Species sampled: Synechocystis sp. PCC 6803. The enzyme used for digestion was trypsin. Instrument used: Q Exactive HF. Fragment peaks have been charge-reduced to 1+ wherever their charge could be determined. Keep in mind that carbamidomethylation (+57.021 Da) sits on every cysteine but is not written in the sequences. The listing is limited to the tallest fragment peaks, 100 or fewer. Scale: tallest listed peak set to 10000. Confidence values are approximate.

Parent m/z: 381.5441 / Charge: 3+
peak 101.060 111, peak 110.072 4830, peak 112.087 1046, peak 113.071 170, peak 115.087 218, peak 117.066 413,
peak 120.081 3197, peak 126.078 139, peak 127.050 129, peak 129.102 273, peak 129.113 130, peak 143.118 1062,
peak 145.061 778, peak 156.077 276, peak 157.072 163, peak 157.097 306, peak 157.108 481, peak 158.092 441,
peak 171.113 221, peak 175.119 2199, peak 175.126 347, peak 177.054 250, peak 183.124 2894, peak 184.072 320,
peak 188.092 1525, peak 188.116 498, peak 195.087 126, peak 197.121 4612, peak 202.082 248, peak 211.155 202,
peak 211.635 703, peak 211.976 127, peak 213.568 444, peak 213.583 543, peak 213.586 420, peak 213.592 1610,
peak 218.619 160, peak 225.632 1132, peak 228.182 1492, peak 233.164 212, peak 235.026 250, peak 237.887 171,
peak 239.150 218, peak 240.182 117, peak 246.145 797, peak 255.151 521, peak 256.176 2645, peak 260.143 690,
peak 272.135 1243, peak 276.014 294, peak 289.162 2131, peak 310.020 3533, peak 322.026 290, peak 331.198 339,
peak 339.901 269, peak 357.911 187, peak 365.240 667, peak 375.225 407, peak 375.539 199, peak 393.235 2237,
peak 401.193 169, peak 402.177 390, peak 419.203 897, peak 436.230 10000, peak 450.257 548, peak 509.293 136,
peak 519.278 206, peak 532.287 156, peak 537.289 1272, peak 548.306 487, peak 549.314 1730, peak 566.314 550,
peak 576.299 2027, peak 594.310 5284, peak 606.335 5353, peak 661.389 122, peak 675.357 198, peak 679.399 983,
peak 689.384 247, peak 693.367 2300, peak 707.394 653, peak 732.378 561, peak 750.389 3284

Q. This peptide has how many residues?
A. 10 residues long.

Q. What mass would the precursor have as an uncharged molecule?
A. The expression (m/z − 1.00728) × 3 evaluates to 1141.610 Da.

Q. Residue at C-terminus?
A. It is arginine (R).

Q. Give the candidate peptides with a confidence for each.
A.
  RVHGSGLFNR 99%

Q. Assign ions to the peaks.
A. 110.07 H immonium | 112.09 R-NH3 immonium | 117.07 internal GS-CO | 120.08 b2-NH3++ | 127.05 internal GS-H2O | 129.11 a1+ | 143.12 internal GL-CO | 145.06 internal GS | 157.11 y1-H2O+ | 158.09 y1-NH3+ | 171.11 internal GL | 175.12 y1+ | 184.07 internal GSG-H2O | 188.12 b3-H2O++ | 195.09 internal HG | 197.12 b3++ | 202.08 internal GSG | 218.62 y3++ | 225.63 b4++ | 228.18 a2+ | 239.15 b2-NH3+ | 256.18 b2+ | 260.14 b5-H2O++ | 272.14 y2-NH3+ | 289.16 y2+ | 365.24 a3+ | 375.23 b3-H2O+ | 375.54 parent-H2O+++ | 393.24 b3+ | 419.20 y3-NH3+ | 436.23 y3+ | 450.26 b4+ | 509.29 a5+ | 519.28 b5-H2O+ | 532.29 y4-NH3+ | 537.29 b5+ | 549.31 y4+ | 566.31 a6+ | 576.30 b6-H2O+ | 594.31 b6+ | 606.34 y5+ | 675.36 y6-H2O+ | 679.40 a7+ | 689.38 b7-H2O+ | 693.37 y6+ | 707.39 b7+ | 732.38 y7-H2O+ | 750.39 y7+

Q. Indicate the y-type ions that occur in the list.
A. y1, y2, y3, y4, y5, y6 and y7.

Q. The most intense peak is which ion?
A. The peak at m/z 436.230 belongs to y3+, i.e. the last 3 residues (FNR), charge 1+.